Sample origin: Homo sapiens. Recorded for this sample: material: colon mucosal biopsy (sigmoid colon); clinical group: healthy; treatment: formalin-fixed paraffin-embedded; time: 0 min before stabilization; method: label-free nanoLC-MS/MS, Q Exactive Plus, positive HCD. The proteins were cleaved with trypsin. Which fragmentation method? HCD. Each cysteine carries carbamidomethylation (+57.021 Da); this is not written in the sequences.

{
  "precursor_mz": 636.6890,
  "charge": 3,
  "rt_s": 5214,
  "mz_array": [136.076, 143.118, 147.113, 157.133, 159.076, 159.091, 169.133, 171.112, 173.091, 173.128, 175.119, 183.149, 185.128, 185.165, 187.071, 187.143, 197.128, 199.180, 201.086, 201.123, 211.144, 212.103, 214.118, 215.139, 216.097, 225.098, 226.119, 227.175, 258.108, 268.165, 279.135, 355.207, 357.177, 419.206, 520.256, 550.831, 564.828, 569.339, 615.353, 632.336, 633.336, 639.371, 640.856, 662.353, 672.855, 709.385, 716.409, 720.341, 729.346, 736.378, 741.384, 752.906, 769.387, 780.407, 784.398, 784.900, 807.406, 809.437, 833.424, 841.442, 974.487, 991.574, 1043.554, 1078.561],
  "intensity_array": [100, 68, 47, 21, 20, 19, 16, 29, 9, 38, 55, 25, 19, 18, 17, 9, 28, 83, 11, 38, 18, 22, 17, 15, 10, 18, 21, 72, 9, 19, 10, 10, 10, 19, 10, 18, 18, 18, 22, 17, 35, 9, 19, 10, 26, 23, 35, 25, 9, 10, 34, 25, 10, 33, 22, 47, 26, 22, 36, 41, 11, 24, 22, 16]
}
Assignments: 199.180 [a2], 227.175 [b2], 175.119 [y1], 784.900 [y14^2], 841.442 [y15^2], 633.336 [y5], 716.409 [y6-CH4SO], 741.384 [y13^2], 780.407 [y6], 672.855 [y12^2], 752.906 [y14-CH4SO^2], 991.574 [b10], 709.385 [y13-CH4SO^2], 615.353 [prec-CH4SO^3], 419.206 [y3], 640.856 [y12-CH4SO^2], 569.339 [y5-CH4SO], 564.828 [b11^2], 974.487 [y8], 355.207 [y3-CH4SO], 520.256 [y4]
ID: LLISHGLSLGHFLTPM[Oxidation]R (secure, 99%)
Modified residues: oxidation on M16 | Formula: C87H142N24O22S | Precursor mass error: +0.0 ppm | Source protein: Transient receptor potential cation channel subfamily M member 4 (TRPM4, Q8TD43) | Location: 443-459 | Taxon: Homo sapiens | Order not fixed by the main ion series: G6-L9, P15-M16